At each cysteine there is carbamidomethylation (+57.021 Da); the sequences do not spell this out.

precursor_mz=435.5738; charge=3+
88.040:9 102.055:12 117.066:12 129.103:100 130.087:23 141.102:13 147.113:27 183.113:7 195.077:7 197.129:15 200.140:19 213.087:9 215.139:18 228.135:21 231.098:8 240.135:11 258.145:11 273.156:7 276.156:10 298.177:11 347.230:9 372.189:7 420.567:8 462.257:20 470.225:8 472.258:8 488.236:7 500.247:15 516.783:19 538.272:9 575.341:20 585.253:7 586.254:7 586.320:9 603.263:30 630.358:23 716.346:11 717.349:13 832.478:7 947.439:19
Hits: none found

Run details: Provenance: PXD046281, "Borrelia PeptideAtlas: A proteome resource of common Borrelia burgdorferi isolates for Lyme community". Species sampled: Borreliella burgdorferi. Experimental condition: run type: fraction series; strain: B31-5A4; extract: total proteome, high pH reversed-phase fractionation; fraction: fraction 6.